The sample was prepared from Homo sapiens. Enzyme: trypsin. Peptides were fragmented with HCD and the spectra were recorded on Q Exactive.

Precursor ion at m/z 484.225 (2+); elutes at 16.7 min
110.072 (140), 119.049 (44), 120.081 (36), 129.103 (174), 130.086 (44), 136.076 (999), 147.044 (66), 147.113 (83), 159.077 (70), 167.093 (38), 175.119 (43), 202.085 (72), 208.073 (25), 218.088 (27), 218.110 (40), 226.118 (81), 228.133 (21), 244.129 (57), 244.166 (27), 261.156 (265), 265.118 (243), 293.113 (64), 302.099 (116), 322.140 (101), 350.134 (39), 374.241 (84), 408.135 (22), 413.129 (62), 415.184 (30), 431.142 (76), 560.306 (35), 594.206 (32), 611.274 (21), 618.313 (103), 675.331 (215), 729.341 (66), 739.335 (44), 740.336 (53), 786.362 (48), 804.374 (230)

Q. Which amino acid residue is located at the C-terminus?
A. Lysine, K.

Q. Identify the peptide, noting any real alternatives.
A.
1. YEDE(cam)INK (0.85)

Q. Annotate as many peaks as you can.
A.
129.103: y1-H2O
130.086: y1-NH3
136.076: imm. Y
147.113: y1
228.133: int IN
244.129: y2-NH3
261.156: y2
265.118: a2
293.113: b2
302.099: int DE(cam)
374.241: y3
408.135: b3
413.129: int EDE(cam)-H2O
415.184: int DE(cam)I
431.142: int EDE(cam)
560.306: y4
594.206: b4
675.331: y5
786.362: y6-H2O
804.374: y6

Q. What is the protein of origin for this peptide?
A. Keratin, type II cytoskeletal 75 (KRT75, O95678), residues 239 to 245 (not unique: other genes encoding it, 11).

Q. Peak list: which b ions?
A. b2, b3 and b4.

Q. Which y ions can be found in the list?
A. y1, y2, y3, y4, y5 and y6.

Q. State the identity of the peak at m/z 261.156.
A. Ion: y2. m/z: 261.156. Corresponds to the last 2 residues (NK), charge 1+.